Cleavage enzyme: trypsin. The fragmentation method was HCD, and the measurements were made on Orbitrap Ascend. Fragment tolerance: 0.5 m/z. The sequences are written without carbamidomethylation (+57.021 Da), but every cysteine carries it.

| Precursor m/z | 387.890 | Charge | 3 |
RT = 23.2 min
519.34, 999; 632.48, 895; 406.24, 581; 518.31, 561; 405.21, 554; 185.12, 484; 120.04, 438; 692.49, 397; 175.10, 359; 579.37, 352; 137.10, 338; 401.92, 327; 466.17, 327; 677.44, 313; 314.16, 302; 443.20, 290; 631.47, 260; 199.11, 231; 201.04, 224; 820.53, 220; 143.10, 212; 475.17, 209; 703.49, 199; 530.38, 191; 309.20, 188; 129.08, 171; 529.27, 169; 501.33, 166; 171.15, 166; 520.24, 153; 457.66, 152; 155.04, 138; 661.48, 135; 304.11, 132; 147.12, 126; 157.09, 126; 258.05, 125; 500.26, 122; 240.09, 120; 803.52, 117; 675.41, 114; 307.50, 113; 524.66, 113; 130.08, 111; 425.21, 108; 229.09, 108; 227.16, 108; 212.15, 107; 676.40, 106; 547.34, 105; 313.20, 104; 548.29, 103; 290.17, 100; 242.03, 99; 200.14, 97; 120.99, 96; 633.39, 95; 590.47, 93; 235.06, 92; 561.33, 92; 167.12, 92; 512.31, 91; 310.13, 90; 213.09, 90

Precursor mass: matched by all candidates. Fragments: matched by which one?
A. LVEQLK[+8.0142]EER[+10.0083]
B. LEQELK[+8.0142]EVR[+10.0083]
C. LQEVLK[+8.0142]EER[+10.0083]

A
Matching the b and y ions to the spectrum gives 11 for A, 3 for B and 9 for C.

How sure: firm
Annotation:
167.12  y1-H2O
185.12  y1
290.17  y4++
314.16  y2
425.21  y3-H2O or b7++
443.20  y3
579.37  y4
692.49  y5
820.53  y6